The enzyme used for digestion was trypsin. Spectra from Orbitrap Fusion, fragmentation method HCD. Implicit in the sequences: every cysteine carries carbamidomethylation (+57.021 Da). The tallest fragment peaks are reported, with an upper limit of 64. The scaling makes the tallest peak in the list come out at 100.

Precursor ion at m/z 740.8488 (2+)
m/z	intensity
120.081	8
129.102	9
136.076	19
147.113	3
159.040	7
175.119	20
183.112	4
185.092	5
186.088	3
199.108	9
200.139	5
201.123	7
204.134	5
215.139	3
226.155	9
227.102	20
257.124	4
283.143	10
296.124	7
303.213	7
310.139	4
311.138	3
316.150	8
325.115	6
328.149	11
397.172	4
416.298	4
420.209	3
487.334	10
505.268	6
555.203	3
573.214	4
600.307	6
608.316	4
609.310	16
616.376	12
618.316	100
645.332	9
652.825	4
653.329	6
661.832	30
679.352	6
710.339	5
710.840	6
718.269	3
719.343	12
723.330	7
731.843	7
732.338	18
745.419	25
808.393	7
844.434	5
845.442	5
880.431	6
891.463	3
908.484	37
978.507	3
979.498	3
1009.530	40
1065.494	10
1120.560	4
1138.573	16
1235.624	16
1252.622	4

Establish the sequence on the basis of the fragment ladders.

Precursor m/z 740.8488 at 2+ works out to 1479.683 Da neutral mass.

The y series is read from the C-terminus and starts from water plus a proton (19.018):
y1 175.119: +156.101 = R
y2 303.213: +128.094 = K
y3 416.298: +113.085 = L/I
y4 487.334: +71.036 = A
y5 616.376: +129.042 = E
y6 745.419: +129.043 = E
y7 908.484: +163.065 = Y
y8 1009.530: +101.046 = T
y9 1138.573: +129.043 = E
y10 1235.624: +97.051 = P
Interval from the last y ion to the full peptide (MH+): 245.07 = possibly M + N

b series, read from the N-terminus, starting from a proton (1.007):
b1 159.040: +158.033 = D with the terminal +43.01
b? 573.214: +414.174 = a stretch that the mass alone does not identify

Joining the ladders at b 159.040 and y 1235.624: 87.03 = S

Spectrum assigned to (carb)-DSPETYEEALKR (calc. 1479.684 Da). The steps do not tell L from I, so the letters chosen there are not shown by the ladders.

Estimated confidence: highly likely, 90%
Annotation:
m/z 618.32: y10++
m/z 1009.53: y8
m/z 908.48: y7
m/z 661.83: y11++
m/z 745.42: y6
m/z 175.12: y1
m/z 227.10: internal-PE
m/z 136.08: imm Y
m/z 732.34: parent-NH3++
m/z 1138.57: y9
m/z 609.31: y10-H2O++
m/z 1235.62: y10
m/z 616.38: y5
m/z 328.15: internal-PET
m/z 487.33: y4
m/z 199.11: internal-PE-CO
m/z 731.84: parent-H2O++
m/z 159.04: b1
m/z 303.21: y2
m/z 505.27: y8++
m/z 325.12: b3-H2O
m/z 653.33: y11-H2O++ isotope
m/z 185.09: internal-SP
m/z 652.83: y11-H2O++
m/z 573.21: b5
m/z 1120.56: y9-H2O
m/z 310.14: internal-PET-H2O
m/z 416.30: y3
m/z 555.20: b5-H2O
m/z 718.27: b6-H2O
m/z 891.46: y7-NH3